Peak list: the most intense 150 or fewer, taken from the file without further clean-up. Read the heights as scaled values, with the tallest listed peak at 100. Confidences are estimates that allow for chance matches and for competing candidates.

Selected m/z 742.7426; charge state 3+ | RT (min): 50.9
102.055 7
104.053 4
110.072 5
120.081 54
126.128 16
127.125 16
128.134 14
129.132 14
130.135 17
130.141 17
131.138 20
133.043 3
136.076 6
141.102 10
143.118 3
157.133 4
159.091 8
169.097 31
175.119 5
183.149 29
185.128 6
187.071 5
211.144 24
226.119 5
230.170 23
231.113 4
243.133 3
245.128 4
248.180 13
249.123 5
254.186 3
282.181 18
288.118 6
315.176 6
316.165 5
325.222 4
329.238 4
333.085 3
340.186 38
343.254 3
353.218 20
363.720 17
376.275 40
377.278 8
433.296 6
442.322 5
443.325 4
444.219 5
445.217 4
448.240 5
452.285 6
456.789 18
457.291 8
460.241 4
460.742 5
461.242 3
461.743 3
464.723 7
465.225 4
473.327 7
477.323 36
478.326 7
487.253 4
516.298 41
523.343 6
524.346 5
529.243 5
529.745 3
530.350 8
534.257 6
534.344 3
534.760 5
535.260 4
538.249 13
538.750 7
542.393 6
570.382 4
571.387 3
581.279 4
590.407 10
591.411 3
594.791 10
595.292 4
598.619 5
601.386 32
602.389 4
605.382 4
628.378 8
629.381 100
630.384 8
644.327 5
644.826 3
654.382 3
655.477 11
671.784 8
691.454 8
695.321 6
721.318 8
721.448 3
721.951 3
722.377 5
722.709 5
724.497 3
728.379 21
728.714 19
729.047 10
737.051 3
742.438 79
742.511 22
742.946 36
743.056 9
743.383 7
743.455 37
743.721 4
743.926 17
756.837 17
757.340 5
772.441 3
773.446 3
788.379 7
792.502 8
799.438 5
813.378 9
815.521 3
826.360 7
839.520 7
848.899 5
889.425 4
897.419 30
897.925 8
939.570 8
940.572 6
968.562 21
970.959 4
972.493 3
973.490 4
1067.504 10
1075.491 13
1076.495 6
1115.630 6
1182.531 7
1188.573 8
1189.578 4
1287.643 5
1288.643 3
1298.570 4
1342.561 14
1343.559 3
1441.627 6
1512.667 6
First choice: (tmt)-AM(ox)GPGETGELVFTTLTK(tmt)
Chance of being right: 99%
Modifications: a TMT 6/10/11-plex tag on the N-terminus, oxidation on M2 and a TMT 6/10/11-plex tag on K17 | Chemical formula: C93[13C]8H166N20[15N]2O31S | Error: +1.8 ppm | Share of listed intensity explained: 25% | Bonds covered: 11 of 16 | Measured neutral mass: 2225.206 Da | Residues the ladder does not order: A1-M2, G3-E6, G8-E9
Annotation:
imm F: 120.08
y1: 376.28
y2: 477.32
tag ion: 230.17
reporter: 131.14
reporter: 130.14
reporter: 130.14
reporter: 126.13
reporter: 127.13
reporter: 128.13
reporter: 129.13
b9: 1075.49
y3: 590.41
b10: 1188.57
y1+i: 377.28
y6: 939.57
y4: 691.45
y5: 792.50
b6: 788.38
y2+i: 478.33
imm E: 102.06
b9+i: 1076.50
y6+i: 940.57
b11: 1287.64
b2: 448.24
b3-H2O: 487.25
b7: 889.43
imm M: 104.05
b10+i: 1189.58
b11+i: 1288.64
y3+i: 591.41

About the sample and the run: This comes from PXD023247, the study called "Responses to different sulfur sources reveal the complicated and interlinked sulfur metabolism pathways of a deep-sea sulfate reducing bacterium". Origin (species): Oceanidesulfovibrio marinus. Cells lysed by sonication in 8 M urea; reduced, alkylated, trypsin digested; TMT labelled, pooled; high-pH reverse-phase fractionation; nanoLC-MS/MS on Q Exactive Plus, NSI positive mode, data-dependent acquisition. The sample: run type: fraction series; strain: CS1; material: cells. Protease used: trypsin. Fragmentation was carried out by HCD, with Q Exactive Plus as the instrument.